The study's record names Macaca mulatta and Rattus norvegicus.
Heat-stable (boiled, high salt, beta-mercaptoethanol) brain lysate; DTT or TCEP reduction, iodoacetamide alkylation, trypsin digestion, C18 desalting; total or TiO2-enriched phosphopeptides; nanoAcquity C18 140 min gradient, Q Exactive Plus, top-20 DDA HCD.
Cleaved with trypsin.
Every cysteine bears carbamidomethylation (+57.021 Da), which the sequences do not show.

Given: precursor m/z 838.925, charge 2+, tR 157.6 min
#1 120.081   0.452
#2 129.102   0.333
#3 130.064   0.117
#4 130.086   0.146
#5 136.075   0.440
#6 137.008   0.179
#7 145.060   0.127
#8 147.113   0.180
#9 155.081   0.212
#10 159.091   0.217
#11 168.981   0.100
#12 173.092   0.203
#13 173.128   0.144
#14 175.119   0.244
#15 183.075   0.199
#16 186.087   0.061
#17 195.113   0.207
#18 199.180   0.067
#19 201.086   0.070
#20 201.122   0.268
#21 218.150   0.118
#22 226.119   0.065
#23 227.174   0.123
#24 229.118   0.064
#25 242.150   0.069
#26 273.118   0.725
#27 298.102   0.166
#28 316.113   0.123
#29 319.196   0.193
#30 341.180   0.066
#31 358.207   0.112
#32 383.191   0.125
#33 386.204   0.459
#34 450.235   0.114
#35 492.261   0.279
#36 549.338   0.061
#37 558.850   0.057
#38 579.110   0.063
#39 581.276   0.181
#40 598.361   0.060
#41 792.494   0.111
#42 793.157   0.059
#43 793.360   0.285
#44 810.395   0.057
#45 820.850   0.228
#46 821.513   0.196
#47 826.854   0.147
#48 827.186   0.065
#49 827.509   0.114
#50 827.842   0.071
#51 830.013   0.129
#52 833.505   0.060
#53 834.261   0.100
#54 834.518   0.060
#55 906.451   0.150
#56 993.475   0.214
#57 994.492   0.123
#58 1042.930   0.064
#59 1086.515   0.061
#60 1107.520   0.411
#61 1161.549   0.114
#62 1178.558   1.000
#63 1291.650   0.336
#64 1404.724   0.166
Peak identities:
175.12	y1 +R
492.26	y4 +SVM
793.36	y6 +WD
906.45	y7 +I
993.48	y8 +S
1107.52	y9 +N
1178.56	y10 +A
1291.65	y11 +I
1404.72	y12 +L
145.06	b2 +SG
273.12	b3 +Q
386.20	b4 +L
1161.55	y10-NH3
581.28	y10-NH3^2
358.21	a4
173.13	int. SI-CO
186.09	int. GQ
199.18	int. LI-CO
201.12	int. SI
227.17	int. LI
242.15	int. QL
159.09	W immonium
Peptide: SGQLIANSIWDSVMR, 99%
Modified residues: none
Calculated monoisotopic mass: 1675.8352 Da
Bonds covered: 10 of 14
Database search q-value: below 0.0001
Precursor neutral mass: 1675.835 Da
Order not shown by the fragments: S1-G2, W10-D11, S12-M14